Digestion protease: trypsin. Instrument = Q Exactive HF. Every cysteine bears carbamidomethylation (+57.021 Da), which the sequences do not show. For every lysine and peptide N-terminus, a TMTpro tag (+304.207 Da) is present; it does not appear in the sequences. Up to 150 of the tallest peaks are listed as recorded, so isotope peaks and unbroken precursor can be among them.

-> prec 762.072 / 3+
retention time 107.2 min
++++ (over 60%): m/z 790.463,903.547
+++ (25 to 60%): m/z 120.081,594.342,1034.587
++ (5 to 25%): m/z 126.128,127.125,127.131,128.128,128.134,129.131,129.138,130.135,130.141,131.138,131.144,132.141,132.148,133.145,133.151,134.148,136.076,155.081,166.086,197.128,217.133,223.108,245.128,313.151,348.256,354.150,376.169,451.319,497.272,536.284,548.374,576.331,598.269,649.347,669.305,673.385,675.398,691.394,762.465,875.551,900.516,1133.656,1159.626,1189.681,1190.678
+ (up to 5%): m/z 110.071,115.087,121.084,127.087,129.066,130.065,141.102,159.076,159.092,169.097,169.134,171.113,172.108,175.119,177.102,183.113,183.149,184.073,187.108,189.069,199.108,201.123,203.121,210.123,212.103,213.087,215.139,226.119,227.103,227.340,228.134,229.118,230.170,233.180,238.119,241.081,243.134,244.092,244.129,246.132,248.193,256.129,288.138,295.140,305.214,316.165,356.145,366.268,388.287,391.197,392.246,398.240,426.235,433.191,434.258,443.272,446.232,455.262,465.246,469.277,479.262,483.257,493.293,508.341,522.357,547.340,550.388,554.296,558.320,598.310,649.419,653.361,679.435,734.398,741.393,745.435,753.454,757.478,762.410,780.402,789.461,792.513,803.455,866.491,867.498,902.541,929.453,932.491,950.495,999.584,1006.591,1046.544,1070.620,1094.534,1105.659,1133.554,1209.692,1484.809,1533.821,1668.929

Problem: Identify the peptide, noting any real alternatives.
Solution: STTPVIMVGPGTGIAPFMGF [0.99]

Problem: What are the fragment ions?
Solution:
166.086 y(1)
223.108 y(2)
354.150 y(3)
598.269 y(5)
669.305 y(6)
1094.534 y(11)
392.246 b(1)
493.293 b(2)
594.342 b(3)
691.394 b(4)
790.463 b(5)
903.547 b(6)
1034.587 b(7)
1133.656 b(8)
1190.678 b(9)
1133.554 y(12)-H2O
576.331 b(3)-H2O
673.385 b(4)-H2O
1484.809 b(13)-H2O
1668.929 b(15)-H2O
762.465 a(5)
875.551 a(6)
1006.591 a(7)
1105.659 a(8)
127.087 GP-CO internal
141.102 AP-CO internal
155.081 GP internal
159.076 GT internal
169.097 AP internal
169.134 PV-CO internal
171.113 GI internal
189.069 MG internal
197.128 PV internal
199.108 TP internal
212.103 GPG internal
217.133 PF-CO internal
238.119 PGT-H2O internal
245.128 PF internal
256.129 PGT internal
288.138 MVG internal
313.151 GPGT internal
316.165 APF internal
376.169 PFM internal
426.235 PGTGI internal
433.191 PFMG internal
443.272 VIMV internal
497.272 PGTGIA internal
120.081 imm(F)
305.214 whole tag
126.128 reporter ion
127.125 reporter ion
127.131 reporter ion
128.128 reporter ion
128.134 reporter ion
129.131 reporter ion
129.138 reporter ion
130.135 reporter ion
130.141 reporter ion
131.138 reporter ion
131.144 reporter ion
132.141 reporter ion
132.148 reporter ion
133.145 reporter ion
133.151 reporter ion
134.148 reporter ion
121.084 imm(F) M+1
246.132 PF internal M+1